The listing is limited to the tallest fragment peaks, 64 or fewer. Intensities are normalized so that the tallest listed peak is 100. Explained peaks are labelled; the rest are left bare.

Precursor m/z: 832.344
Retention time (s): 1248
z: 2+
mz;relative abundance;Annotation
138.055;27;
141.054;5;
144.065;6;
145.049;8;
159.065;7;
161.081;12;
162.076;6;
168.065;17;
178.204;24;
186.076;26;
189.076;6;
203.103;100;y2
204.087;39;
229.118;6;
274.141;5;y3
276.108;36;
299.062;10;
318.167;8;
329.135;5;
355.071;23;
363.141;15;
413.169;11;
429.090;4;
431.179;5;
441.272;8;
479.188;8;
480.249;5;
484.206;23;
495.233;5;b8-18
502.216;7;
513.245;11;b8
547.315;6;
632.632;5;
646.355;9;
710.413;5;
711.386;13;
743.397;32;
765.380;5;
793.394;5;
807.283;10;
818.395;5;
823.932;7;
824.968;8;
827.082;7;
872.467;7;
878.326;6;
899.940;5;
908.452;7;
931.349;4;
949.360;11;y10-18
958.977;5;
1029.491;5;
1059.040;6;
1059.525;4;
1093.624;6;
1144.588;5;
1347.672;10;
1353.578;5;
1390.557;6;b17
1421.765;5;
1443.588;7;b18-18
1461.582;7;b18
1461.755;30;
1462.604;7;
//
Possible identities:
1) AGGAAGGAPSYGGDDDAAPS - 0.60
Neutral mass: 1662.673 Da

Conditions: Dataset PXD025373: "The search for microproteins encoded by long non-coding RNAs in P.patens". The biological material was derived from Physcomitrium patens. Peptidomic mass spectrometry of the moss Physcomitrella patens was used to validate translation of small open reading frames predicted in long non-coding RNAs. Conditions of this sample: material: gametophore; extract: endogenous peptides. No enzymatic digestion preceded the measurement of these peptides. Measured on Q Exactive HF (HCD).